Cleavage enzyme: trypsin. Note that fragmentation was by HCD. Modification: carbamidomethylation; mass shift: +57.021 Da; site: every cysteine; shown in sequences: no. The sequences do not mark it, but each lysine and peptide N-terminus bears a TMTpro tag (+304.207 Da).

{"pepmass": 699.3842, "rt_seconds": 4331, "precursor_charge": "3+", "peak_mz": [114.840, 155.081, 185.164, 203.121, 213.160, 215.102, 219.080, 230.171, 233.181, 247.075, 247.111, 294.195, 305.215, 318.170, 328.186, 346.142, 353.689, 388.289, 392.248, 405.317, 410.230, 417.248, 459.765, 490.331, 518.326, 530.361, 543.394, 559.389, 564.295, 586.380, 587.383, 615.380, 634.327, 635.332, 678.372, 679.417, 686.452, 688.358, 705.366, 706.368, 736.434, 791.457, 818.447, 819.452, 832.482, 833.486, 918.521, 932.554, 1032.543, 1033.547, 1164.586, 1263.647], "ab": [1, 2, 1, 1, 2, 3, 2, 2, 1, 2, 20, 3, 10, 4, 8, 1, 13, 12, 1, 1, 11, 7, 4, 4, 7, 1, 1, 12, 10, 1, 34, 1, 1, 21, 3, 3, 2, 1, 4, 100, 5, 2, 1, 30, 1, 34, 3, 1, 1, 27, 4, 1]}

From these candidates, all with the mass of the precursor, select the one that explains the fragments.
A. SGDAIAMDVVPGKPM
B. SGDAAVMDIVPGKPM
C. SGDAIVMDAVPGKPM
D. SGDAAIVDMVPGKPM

D - SGDAAIVDMVPGKPM.

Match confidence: firm
Peak annotations: 247.11 = y2, 679.42 = y3, 736.43 = y4, 833.49 = y5, 417.25 = y5(2+), 932.55 = y6, 392.25 = b1, 564.30 = b3, 635.33 = b4, 706.37 = b5, 819.45 = b6, 918.52 = b7, 1033.55 = b8, 1164.59 = b9, 1263.65 = b10, 688.36 = b5-H2O, 678.37 = a5, 791.46 = a6, 155.08 = internal-PG, 185.16 = internal-IV-CO, 213.16 = internal-IV, 215.10 = internal-VD, 219.08 = internal-DM-CO, 247.08 = internal-DM, 328.19 = internal-IVD, 346.14 = internal-VDM, 490.33 = internal-GK, 530.36 = internal-KP, 587.38 = internal-PGK, 686.45 = internal-VPGK, 305.22 = whole tag